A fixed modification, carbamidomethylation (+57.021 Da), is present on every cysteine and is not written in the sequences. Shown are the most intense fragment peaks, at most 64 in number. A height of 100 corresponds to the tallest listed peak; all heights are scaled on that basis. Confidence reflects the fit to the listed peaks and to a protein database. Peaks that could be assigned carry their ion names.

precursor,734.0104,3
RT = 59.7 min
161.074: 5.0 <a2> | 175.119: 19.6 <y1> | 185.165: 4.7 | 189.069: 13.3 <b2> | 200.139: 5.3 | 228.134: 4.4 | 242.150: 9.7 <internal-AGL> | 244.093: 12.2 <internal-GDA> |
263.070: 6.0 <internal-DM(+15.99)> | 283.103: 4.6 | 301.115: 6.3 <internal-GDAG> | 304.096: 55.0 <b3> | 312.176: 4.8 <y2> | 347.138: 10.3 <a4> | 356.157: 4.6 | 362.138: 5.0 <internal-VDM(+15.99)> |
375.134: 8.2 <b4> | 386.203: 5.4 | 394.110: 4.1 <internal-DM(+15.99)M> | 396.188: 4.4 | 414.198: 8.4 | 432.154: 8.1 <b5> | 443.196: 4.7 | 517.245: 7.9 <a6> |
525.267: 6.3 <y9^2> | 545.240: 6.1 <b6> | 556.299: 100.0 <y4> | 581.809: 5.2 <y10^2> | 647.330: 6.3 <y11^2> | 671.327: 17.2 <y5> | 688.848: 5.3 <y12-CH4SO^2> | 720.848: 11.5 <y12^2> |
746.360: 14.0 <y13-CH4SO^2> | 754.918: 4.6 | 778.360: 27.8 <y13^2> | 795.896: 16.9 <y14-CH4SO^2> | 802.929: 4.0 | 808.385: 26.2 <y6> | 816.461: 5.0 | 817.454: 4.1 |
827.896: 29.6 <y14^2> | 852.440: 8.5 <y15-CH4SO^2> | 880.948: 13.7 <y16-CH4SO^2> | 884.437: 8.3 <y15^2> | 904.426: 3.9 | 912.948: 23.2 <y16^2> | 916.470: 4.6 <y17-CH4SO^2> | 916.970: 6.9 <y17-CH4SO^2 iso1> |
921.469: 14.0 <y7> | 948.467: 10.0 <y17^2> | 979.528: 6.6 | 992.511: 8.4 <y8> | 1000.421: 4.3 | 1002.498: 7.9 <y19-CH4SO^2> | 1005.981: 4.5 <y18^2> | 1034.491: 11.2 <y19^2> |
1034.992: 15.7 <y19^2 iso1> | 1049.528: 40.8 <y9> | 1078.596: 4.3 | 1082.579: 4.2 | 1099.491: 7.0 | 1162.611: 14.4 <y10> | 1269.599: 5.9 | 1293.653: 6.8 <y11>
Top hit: MGDAGLVDM(+15.99)MLGALHDPFHR picked at isotope +1
Estimated confidence: firm
Also possible: none
Modified residues: oxidation on M9 | Elemental formula: C94H147N27O28S3 | Bonds covered: 18 of 19 | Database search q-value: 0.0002 | Source protein: Beta-ketothiolase BktB (bktB, Q0KBP1) | Location: 136-155 | Neutral mass: 2199.009 Da (M+1 peak)

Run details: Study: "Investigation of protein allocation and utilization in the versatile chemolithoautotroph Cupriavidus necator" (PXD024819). Sample source (organism): Cupriavidus necator H16. Experimental condition: strain: H16 (DSM 428); genome: GCA_000009285.2; material: whole cells; setting: chemostat steady state; medium: minimal medium, ammonium limitation (fructose carbon source); dilution rate: 0.25 per hour. Protein digestion was performed with trypsin. Acquired on Q Exactive HF with HCD.